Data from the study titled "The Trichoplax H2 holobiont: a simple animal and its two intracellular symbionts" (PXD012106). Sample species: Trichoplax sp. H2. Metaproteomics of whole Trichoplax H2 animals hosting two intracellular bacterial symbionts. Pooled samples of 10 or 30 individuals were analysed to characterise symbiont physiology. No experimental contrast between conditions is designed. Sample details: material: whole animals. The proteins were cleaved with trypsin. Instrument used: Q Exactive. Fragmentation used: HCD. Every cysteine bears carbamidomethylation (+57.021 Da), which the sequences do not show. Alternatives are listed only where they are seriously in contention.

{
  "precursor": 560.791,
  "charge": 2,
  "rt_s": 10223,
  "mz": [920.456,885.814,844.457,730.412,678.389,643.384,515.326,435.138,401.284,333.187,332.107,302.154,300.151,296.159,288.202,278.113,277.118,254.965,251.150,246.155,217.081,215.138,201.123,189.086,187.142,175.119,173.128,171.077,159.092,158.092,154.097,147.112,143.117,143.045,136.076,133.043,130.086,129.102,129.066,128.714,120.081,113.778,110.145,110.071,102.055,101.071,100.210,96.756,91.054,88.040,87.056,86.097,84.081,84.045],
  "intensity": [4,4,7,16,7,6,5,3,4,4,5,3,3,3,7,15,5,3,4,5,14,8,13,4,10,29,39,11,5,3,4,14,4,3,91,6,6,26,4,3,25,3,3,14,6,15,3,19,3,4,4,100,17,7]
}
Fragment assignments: 84.045 (immonium Q-NH3), 86.097 (immonium L/I), 87.056 (immonium N), 101.071 (immonium Q), 136.076 (immonium Y), 158.092 (y1-NH3), 175.119 (y1), 277.118 (b2), 278.113 (YN internal), 288.202 (y2), 401.284 (y3), 515.326 (y4), 643.384 (y5), 730.412 (y6), 844.457 (y7)
ID: (ac)-AYNSQNLIR - very high, 99%
Theoretical neutral mass: 1119.5673 Da; Share of listed intensity explained: 50%; Bonds covered: 7 of 8; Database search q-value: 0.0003; Precursor neutral mass: 1119.567 Da; Order not fixed by the main ion series: A1-Y2